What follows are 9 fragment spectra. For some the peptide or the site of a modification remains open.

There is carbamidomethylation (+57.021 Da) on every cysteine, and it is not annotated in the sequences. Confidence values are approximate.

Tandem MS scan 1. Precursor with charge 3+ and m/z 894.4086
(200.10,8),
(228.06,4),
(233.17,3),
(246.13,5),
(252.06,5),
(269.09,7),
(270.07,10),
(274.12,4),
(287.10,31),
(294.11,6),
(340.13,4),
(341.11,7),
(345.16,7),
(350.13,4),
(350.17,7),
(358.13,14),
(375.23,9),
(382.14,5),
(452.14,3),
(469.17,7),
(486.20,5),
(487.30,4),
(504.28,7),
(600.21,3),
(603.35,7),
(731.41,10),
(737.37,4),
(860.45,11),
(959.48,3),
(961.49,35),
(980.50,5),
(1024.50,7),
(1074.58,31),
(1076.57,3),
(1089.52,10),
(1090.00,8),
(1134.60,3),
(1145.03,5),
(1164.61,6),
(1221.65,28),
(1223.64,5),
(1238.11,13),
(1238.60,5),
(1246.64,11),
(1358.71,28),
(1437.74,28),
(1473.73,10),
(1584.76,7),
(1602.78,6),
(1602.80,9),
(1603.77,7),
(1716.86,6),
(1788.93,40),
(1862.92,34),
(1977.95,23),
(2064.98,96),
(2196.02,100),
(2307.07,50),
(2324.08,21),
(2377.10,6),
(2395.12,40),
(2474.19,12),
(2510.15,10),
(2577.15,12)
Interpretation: NGDAQMSDFIEDHFLTEQVESIR
Reliability: near certain
Explained intensity: 76%; From protein: Ferritin (NEMVEDRAFT_v1g191126, A7SLM6); Protein positions: 120-142
Matched peaks: internal AQ = 200.10, b3-H2O = 269.09, b3-NH3 = 270.07, b3 = 287.10, b4-H2O = 340.13, b4-NH3 = 341.11, internal SDF = 350.13, b4 = 358.13, y3 = 375.23, internal EDH = 382.14, b5-NH3 = 469.17, b5 = 486.20, y4 = 504.28, b6-NH3 = 600.21, y5 = 603.35, y6 = 731.41, y12++ = 737.37, y7 = 860.45, y8 = 961.49, y9 = 1074.58, y18-H2O++ = 1089.52, y18-NH3++ = 1090.00, y10 = 1221.65, y11 = 1358.71, y12 = 1473.73, y13-H2O = 1584.76, y13 = 1602.78, y13 isotope = 1603.77, y15 = 1862.92, y16 = 1977.95, y17 = 2064.98, y18 = 2196.02, y19-NH3 = 2307.07, y19 = 2324.08, y20-H2O = 2377.10, y20 = 2395.12, y21 = 2510.15

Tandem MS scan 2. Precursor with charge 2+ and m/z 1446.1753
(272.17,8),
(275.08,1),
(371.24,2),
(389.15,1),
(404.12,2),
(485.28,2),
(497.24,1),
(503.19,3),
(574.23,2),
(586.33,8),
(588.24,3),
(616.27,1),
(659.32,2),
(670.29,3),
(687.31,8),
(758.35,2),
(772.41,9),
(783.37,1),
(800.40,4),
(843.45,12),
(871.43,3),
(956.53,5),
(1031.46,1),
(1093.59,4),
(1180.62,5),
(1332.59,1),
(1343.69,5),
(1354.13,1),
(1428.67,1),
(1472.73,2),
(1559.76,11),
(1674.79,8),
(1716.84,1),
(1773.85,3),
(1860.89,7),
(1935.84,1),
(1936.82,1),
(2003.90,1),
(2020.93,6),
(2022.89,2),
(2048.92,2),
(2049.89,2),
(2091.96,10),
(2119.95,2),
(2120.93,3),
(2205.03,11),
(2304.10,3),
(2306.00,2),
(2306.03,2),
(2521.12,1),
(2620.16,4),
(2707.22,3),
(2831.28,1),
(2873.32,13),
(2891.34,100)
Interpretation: AINCEVIACSVDSEYSHLAWTNVPR
Reliability: near certain
Explained intensity: 88%; From protein: thioredoxin-dependent peroxiredoxin (NEMVEDRAFT_v1g198315, A7RK73); Protein positions: 66-90
Matched peaks: y2 = 272.17, internal NC = 275.08, y3 = 371.24, internal CEV = 389.15, internal NCE = 404.12, y4 = 485.28, internal NCEV = 503.19, y5 = 586.33, b5 = 588.24, a6 = 659.32, b6-NH3 = 670.29, b6 = 687.31, y6 = 772.41, b7-NH3 = 783.37, b7 = 800.40, y7 = 843.45, b8 = 871.43, y8 = 956.53, b9 = 1031.46, y9 = 1093.59, y10 = 1180.62, b12 = 1332.59, y11 = 1343.69, y12 = 1472.73, y13 = 1559.76, y14 = 1674.79, y15 = 1773.85, y16 = 1860.89, y17-NH3 = 2003.90, y17 = 2020.93, b18 = 2048.92, y18 = 2091.96, b19 = 2119.95, y19 = 2205.03, y20 = 2304.10, b20 = 2306.03, b22 = 2521.12, b23 = 2620.16, y23 = 2707.22, precursor = 2891.34

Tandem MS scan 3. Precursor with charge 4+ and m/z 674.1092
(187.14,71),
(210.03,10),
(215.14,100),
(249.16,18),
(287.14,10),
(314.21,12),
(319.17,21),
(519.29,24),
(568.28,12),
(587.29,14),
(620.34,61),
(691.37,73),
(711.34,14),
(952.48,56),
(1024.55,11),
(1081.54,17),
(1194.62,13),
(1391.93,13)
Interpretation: TLVPGGGAVEAALSIYLENFATSLGSR
Reliability: very likely
Explained intensity: 82%; From protein: T-complex protein 1 subunit alpha (NEMVEDRAFT_v1g109595, A7S924); Protein positions: 357-383
Matched peaks: a2 = 187.14, b2 = 215.14, b3 = 314.21, y3 = 319.17, y5 = 519.29, y6 = 620.34, y7 = 691.37, y9 = 952.48, y10 = 1081.54, y11 = 1194.62

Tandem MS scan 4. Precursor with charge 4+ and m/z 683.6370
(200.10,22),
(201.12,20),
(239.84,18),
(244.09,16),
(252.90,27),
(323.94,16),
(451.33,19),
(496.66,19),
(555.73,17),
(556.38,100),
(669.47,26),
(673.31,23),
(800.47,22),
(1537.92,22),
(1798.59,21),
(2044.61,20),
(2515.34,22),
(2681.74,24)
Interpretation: IENIGYLSIEQALADFATLIPALKK
Reliability: toss-up
Matched peaks: y5 = 556.38, y6 = 669.47, b6-NH3 = 673.31, y15++ = 800.47

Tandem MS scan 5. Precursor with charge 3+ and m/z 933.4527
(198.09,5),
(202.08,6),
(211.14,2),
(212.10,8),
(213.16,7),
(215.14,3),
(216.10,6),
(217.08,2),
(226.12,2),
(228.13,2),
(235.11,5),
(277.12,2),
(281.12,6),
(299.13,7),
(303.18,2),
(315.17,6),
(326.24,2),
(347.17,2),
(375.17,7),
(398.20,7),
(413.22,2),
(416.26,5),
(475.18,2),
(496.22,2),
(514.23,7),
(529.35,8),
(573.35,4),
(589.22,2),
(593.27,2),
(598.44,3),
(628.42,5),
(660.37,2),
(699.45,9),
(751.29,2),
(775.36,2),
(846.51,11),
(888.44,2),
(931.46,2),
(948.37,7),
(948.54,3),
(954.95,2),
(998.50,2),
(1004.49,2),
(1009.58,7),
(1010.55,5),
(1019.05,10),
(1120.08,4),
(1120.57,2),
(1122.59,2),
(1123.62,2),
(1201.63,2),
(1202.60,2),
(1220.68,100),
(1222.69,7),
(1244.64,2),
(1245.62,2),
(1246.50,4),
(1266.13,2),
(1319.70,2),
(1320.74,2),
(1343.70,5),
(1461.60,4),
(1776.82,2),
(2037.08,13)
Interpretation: TNPSNPDFDFEGGTVPNYFAVLLQR
Reliability: near certain
Explained intensity: 67%; From protein: Alpha-type protein kinase domain-containing protein (NEMVEDRAFT_v1g245777, A7SJY5); Protein positions: 385-409
Matched peaks: b2-H2O = 198.09, internal SN = 202.08, internal NP = 212.10, internal VL = 213.16, b2 = 216.10, internal FE = 277.12, internal NPS-H2O = 281.12, internal NPS = 299.13, y2 = 303.18, internal GGTV = 315.17, internal VLL = 326.24, internal PNY = 375.17, y3 = 416.26, internal PDFD = 475.18, b5-H2O = 496.22, b5 = 514.23, y4 = 529.35, b6-H2O = 593.27, y5 = 628.42, y11++ = 660.37, y6 = 699.45, internal PDFDFE = 751.29, y7 = 846.51, y8 = 1009.58, y9 = 1123.62, y10 = 1220.68, b11-H2O = 1246.50, b14-H2O = 1461.60

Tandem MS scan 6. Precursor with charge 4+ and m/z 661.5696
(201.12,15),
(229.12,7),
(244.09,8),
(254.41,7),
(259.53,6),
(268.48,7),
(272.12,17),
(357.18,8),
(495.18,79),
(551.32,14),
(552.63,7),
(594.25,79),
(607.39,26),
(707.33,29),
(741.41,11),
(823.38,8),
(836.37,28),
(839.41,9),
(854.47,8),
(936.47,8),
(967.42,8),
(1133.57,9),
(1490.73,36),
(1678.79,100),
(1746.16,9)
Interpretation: GVDLDQLLDLSHEQLMELVCCR
Reliability: very likely
Explained intensity: 53%; From protein: 40S ribosomal protein S15 (NEMVEDRAFT_v1g181408, A7RS93); Protein positions: 23-44
Matched peaks: internal LS = 201.12, internal DL = 229.12, internal DQ = 244.09, b3 = 272.12, internal LDQ = 357.18, y3 = 495.18, y4 = 594.25, y5 = 707.33, y6 = 836.37, b8 = 854.47, y7 = 967.42

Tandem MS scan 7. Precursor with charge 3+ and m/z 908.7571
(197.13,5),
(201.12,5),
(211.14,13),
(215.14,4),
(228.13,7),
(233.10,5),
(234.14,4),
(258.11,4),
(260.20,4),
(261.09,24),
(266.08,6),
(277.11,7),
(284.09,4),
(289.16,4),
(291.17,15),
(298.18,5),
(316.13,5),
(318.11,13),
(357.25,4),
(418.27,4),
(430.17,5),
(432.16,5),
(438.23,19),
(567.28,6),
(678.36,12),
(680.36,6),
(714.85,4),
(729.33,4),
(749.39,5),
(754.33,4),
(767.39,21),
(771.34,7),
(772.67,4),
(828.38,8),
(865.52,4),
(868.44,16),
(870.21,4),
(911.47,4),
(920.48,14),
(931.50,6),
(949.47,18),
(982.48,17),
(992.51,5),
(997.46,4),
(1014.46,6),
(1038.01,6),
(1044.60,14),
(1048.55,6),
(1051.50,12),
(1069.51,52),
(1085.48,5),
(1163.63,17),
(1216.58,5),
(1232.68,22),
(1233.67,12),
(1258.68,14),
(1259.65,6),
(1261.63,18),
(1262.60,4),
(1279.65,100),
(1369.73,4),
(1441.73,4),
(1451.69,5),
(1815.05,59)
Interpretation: WENPLMGWASTGDPLSNTSLEFGSK
Reliability: near certain
Explained intensity: 50%; From protein: NADH dehydrogenase [ubiquinone] iron-sulfur protein 4, mitochondrial (NEMVEDRAFT_v1g236104, A7SYP5); Protein positions: 100-124
Matched peaks: internal LS = 201.12, internal PL = 211.14, y2 = 234.14, y3 = 291.17, internal PLS = 298.18, b2 = 316.13, b3 = 430.17, y4 = 438.23, y5 = 567.28, y6 = 680.36, y7-H2O = 749.39, b6-NH3 = 754.33, y7 = 767.39, b6 = 771.34, b7 = 828.38, y8 = 868.44, y9 = 982.48, b8 = 1014.46, y10-H2O = 1051.50, y10 = 1069.51, b9 = 1085.48, y12-H2O = 1261.63, y12 = 1279.65, y14 = 1451.69

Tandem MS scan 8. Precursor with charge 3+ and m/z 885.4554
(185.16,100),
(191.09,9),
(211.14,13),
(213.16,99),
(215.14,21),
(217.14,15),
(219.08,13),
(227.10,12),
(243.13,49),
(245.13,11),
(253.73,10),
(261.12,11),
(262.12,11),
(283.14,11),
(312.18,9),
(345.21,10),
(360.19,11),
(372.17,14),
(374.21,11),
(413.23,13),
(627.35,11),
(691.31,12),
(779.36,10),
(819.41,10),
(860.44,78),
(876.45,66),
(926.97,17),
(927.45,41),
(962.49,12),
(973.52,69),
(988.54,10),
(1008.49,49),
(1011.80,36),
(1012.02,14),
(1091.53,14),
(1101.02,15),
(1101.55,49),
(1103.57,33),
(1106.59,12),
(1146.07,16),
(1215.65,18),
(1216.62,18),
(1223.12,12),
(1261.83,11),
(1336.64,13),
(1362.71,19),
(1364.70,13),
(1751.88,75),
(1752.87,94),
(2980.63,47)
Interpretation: LVLEEFATPEYFLEIGNYITHR
Reliability: very likely
Explained intensity: 52%
Matched peaks: a2 = 185.16, b2 = 213.16, internal IT = 215.14, internal PE = 227.10, internal LE = 243.13, y2 = 312.18, internal LEE = 372.17, y3 = 413.23, internal PEYFLE = 779.36, y13-NH3++ = 819.41, y7 = 860.44, y14++ = 876.45, y15++ = 926.97, y16++ = 962.49, y8 = 973.52, y18-H2O++ = 1091.53, y10 = 1215.65, y11 = 1362.71, y14 = 1751.88

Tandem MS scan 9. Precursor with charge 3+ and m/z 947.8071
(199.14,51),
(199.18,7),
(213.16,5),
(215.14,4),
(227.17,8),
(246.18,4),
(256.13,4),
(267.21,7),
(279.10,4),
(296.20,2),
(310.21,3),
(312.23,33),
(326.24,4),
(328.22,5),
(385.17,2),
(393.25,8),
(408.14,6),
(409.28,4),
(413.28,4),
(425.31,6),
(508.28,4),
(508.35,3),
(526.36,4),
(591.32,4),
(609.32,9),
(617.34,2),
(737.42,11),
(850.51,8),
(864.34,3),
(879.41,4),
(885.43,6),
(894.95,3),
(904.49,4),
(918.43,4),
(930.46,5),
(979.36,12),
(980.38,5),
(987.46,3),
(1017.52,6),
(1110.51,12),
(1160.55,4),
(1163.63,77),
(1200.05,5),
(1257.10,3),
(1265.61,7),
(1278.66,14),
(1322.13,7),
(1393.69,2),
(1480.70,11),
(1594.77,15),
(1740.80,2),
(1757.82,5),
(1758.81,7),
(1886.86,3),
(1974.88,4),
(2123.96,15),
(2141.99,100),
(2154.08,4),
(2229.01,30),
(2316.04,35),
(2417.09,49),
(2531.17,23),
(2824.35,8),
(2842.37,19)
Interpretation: VVILTSSPASEYNSDDPSEIKTDFVK
Reliability: near certain
Explained intensity: 79%; From protein: Proteasome assembly chaperone 1 (psmg1, A7RV13); Protein positions: 151-176
Matched peaks: b2 = 199.14, internal IL-CO = 199.18, internal VI = 213.16, internal LT = 215.14, internal IL = 227.17, y2 = 246.18, internal SPA = 256.13, internal ILT-H2O = 310.21, b3 = 312.23, internal VIL = 326.24, internal ILT = 328.22, internal PASE = 385.17, y3 = 393.25, b4 = 425.31, y4 = 508.28, b5-H2O = 508.35, b5 = 526.36, y5-H2O = 591.32, y5 = 609.32, y6 = 737.42, y7 = 850.51, y15++ = 879.41, y17++ = 987.46, y10 = 1163.63, y22-H2O++ = 1200.05, y23-NH3++ = 1257.10, y11 = 1278.66, y24++ = 1322.13, y12 = 1393.69, y13 = 1480.70, y14 = 1594.77, y15-NH3 = 1740.80, y15 = 1757.82, b17-NH3 = 1758.81, y16 = 1886.86, b19-NH3 = 1974.88, y19-H2O = 2123.96, y19 = 2141.99, y20 = 2229.01, y21 = 2316.04, y22 = 2417.09

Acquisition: The biological material was derived from Nematostella vectensis. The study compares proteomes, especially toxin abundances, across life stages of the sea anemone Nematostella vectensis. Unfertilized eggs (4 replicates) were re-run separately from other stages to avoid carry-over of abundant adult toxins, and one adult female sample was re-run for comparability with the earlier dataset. Protease used: trypsin. Acquired on Q Exactive. Fragments with a clear isotope pattern were recalculated as singly charged ions.